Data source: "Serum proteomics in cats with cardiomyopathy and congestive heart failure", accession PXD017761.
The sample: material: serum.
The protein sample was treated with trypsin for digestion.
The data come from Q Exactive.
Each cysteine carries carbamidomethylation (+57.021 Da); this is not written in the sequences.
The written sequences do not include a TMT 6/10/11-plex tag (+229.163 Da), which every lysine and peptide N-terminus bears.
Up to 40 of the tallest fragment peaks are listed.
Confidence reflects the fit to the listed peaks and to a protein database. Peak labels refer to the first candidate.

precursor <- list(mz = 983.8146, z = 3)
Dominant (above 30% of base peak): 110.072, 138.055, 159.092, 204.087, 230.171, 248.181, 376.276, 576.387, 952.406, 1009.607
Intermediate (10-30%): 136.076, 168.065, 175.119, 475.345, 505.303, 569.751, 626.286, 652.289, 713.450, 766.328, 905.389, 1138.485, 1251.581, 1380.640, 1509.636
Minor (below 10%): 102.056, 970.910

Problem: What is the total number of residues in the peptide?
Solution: Length: 19 residues.

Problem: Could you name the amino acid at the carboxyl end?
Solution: K (lysine).

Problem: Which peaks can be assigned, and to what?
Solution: y1+ +K (376.276), y2+ +V (475.345), y3+ +T (576.387), y4+ +H (713.450), y7+ +PAQ (1009.607), y7++ (505.303), b3+ +CFD (652.289), b4+ +N (766.328), b5+ +W (952.406), b6+ +W (1138.485), b7+ +L (1251.581), b8+ +E (1380.640), b11++ +EYH (905.389), b12++ +M (970.910), imm(E) (102.056), imm(H) (110.072), imm(Y) (136.076), imm(W) (159.092), tag ion (230.171)

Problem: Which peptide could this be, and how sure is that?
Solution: CFDNWWLEEYHMPAQHTVK
Assignment confidence: confident

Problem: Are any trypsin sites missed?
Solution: None present.